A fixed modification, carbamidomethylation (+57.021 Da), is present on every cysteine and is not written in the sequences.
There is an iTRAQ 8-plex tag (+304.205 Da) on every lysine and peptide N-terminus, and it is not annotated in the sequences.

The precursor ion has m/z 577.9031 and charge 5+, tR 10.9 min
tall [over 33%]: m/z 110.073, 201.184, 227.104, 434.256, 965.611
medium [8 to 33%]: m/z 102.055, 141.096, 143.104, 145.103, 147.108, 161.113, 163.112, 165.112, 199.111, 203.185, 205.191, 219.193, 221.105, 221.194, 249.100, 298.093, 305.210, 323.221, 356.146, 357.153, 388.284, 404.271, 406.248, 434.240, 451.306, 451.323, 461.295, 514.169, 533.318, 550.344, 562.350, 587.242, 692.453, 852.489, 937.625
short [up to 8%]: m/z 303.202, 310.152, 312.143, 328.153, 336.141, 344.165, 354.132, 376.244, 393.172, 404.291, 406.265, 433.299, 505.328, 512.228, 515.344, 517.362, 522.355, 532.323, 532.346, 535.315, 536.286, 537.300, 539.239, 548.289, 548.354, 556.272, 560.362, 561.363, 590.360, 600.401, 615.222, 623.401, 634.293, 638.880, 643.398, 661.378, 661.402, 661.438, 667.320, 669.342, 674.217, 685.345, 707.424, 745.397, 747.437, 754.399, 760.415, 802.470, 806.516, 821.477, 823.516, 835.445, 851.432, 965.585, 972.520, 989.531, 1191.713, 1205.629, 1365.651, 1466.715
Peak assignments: 451.32 -> y1+ | 692.45 -> y3+ | 852.49 -> y4+ | 989.53 -> y5+ | 1205.63 -> y7+ | 1365.65 -> y8+ | 1466.72 -> y9+ | 434.26 -> b1+ | 533.32 -> b2+ | 965.61 -> b3+ | 1191.71 -> b5+ | 561.36 -> y2-H2O+ | 562.35 -> y2-NH3+ | 972.52 -> y5-NH3+ | 406.27 -> a1+ | 505.33 -> a2+ | 937.63 -> a3+ | 356.15 -> PEE internal | 514.17 -> CSEH internal | 539.24 -> HCLQ internal | 102.06 -> imm(E) | 110.07 -> imm(H) | 305.21 -> tag ion
Interpretation: EVKPEEVTCSEHCLQK - 0.99
Molecular formula: C102[13C]21H205N32[15N]3O39S2 | Theoretical neutral mass: 2884.5191 Da | Error: -13.8 ppm | Matched intensity: 33% | Cleavages seen: 11 of 15 | Source protein: Mitochondrial import inner membrane translocase subunit Tim9 (Timm9, Q9WV97) | Protein's organism: Rattus norvegicus | Observed mass: 2884.479 Da | Residues whose order the peaks leave open: P4-E5, E6-V7, S10-E11, L14-Q15

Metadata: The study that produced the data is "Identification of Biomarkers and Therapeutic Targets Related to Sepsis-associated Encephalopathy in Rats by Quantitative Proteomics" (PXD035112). The sample under study is from Rattus norvegicus. The proteins underwent trypsin digestion. Recorded on TripleTOF 5600.